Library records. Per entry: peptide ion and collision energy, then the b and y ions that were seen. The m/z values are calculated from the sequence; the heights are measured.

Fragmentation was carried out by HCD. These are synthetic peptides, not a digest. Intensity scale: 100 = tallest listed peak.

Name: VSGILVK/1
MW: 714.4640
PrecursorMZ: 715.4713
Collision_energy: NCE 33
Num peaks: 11
147.113 32 y1
187.108 9 b2
244.129 37 b3
246.181 44 y2
357.213 100 b4
359.265 63 y3
470.297 97 b5
472.349 7 y4
529.371 17 y5
569.366 17 b6
616.403 18 y6

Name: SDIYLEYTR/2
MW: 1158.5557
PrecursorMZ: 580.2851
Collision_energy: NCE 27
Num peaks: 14
175.119 4 y1
203.066 17 b2
276.167 5 y2
316.150 40 b3
422.714 2 y6++
439.230 18 y3
479.214 10 b4
568.273 50 y4
592.298 3 b5
681.357 83 y5
721.340 1 b6
844.420 100 y6
957.504 15 y7
1072.531 1 y8

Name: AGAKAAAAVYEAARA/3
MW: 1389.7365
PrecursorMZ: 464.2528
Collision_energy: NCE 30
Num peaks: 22
200.103 3 b3
246.156 7 y2
306.677 2 b8++
317.193 27 y3
328.198 8 b4
340.672 12 y6++
388.230 100 y4
390.206 4 y7++
399.235 8 b5
470.272 20 b6
517.273 98 y5
541.309 17 b7
596.328 2 y12++
612.346 71 b8
660.357 3 y14++
680.336 72 y6
711.415 49 b9
779.405 5 y7
850.442 3 y8
874.478 5 b10
921.479 3 y9
992.516 3 y10

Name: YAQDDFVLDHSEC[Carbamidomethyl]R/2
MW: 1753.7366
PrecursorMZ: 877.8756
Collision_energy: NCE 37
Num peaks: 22
175.119 8 y1
235.108 14 b2
335.150 27 y2
363.166 5 b3
458.701 3 y7++
464.192 5 y3
478.193 7 b4
508.235 3 y8++
551.224 21 y4
581.769 3 y9++
593.220 3 b5
639.283 1 y10++
688.283 100 y5
740.289 2 b6
796.344 2 y13++
803.310 32 y6
916.394 44 y7
1015.463 22 y8
1162.531 17 y9
1277.558 10 y10
1392.585 12 y11
1520.643 1 y12

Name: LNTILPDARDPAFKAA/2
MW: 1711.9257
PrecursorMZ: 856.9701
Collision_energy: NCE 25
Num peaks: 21
228.134 20 b2
289.187 28 y3
329.182 56 b3
436.255 8 y4
442.266 64 b4
555.350 24 b5
579.799 12 y11++
604.345 64 y6
636.341 12 y12++
692.883 8 y13++
712.880 4 b13++
743.407 12 y14++
776.928 20 b14++
800.428 8 y15++
812.446 76 b15++
946.510 20 y9
1109.595 56 b10
1158.590 100 y11
1271.674 28 y12
1277.685 8 b12
1424.753 20 b13

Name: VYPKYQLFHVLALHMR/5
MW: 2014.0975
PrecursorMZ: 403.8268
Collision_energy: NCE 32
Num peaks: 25
175.119 35 y1
222.113 29 y3++
263.139 8 b2
278.655 8 y4++
306.159 39 y2
314.173 6 y5++
326.188 12 y8+++
370.715 10 y6++
375.211 5 y9+++
420.250 6 y7++
443.218 50 y3
488.779 25 y8++
509.947 2 y12+++
552.645 2 y13+++
556.302 28 y4
562.313 13 y9++
618.855 11 y10++
627.340 65 y5
682.885 3 y11++
740.424 100 y6
764.416 6 y12++
839.492 45 y7
976.551 14 y8
1123.619 7 y9
1236.703 2 y10

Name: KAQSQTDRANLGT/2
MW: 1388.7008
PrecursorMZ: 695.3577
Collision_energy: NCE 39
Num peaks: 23
120.066 13 y1
177.087 9 y2
200.139 40 b2
290.171 4 y3
328.198 24 b3
415.230 5 b4
458.236 4 b8++
493.754 7 b9++
543.289 4 b5
550.776 35 b10++
607.318 7 b11++
631.352 53 y6
635.829 5 b12++
746.379 24 y7
759.363 9 b7
847.427 40 y8
915.464 5 b8
975.485 27 y9
986.501 9 b9
1062.517 100 y10
1100.544 15 b10
1190.576 51 y11
1261.613 84 y12

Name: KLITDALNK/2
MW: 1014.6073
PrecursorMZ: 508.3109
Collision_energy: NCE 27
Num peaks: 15
147.113 26 y1
242.186 36 b2
261.156 40 y2
355.270 26 b3
374.240 7 y3
445.277 31 y4
456.318 5 b4
560.304 14 y5
571.345 14 b5
642.382 10 b6
661.352 48 y6
755.466 17 b7
774.436 100 y7
869.509 10 b8
887.520 71 y8

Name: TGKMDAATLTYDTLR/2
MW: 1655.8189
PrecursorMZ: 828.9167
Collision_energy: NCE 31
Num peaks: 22
175.119 14 y1
287.171 37 b3
389.251 29 y3
418.212 55 b4
504.278 10 y4
533.239 35 b5
604.276 31 b6
667.341 16 y5
675.313 31 b7
749.882 47 y13++
768.389 49 y6
776.361 12 b8
778.393 12 y14++
881.473 47 y7
889.445 10 b9
982.520 84 y8
990.492 2 b10
1053.557 88 y9
1124.595 67 y10
1239.622 100 y11
1268.583 4 b12
1370.662 88 y12

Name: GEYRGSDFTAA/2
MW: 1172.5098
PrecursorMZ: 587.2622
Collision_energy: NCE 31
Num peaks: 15
161.092 62 y2
187.071 9 b2
262.140 9 y3
383.162 2 b7++
456.696 5 b8++
506.236 10 b4
507.220 19 b9++
542.738 6 b10++
563.257 3 b5
650.289 10 b6
765.316 100 b7
912.385 76 b8
987.453 3 y9
1013.432 75 b9
1084.469 4 b10

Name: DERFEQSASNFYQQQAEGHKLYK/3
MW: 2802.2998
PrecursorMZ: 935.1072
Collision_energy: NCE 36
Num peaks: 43
147.113 62 y1
245.077 9 b2
310.176 100 y2
339.148 2 b5++
373.221 5 y6++
401.178 25 b3
403.177 14 b6++
423.260 49 y3
446.693 24 b7++
473.261 4 y8++
482.212 20 b8++
525.728 19 b9++
537.291 4 y9++
548.246 12 b4
551.355 44 y4
582.749 11 b10++
601.320 6 y10++
656.284 78 b11++
665.349 4 y11++
677.289 44 b5
688.414 17 y5
737.815 3 b12++
745.436 44 y6
746.881 8 y12++
801.845 2 b13++
805.348 46 b6
820.415 5 y13++
865.874 4 b14++
874.478 22 y7
877.436 4 y14++
892.380 28 b7
945.515 46 y8
963.417 40 b8
965.422 4 b16++
1050.449 34 b9
1073.574 19 y9
1126.983 3 b19++
1164.492 77 b10
1191.031 10 b20++
1201.632 15 y10
1247.573 3 b21++
1311.560 17 b11
1329.691 5 y11

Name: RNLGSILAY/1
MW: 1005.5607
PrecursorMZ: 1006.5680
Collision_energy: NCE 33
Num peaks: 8
182.081 8 y1
271.151 49 b2
384.235 24 b3
441.257 15 b4
528.289 32 b5
641.373 26 b6
754.457 60 b7
825.494 100 b8

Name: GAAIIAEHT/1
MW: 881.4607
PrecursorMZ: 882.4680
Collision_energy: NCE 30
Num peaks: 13
129.066 2 b2
200.103 31 b3
257.124 100 y2
313.187 67 b4
386.167 31 y3
426.271 22 b5
457.204 52 y4
497.308 17 b6
570.288 32 y5
626.351 19 b7
683.372 8 y6
754.409 6 y7
763.410 34 b8

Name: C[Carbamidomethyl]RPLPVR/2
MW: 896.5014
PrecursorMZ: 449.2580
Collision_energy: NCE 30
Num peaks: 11
175.119 67 y1
264.142 3 b4++
291.192 6 y5++
312.668 17 b5++
317.139 29 b2
369.243 2 y6++
371.240 12 y3
484.324 2 y4
527.276 40 b4
581.377 100 y5
723.397 43 b6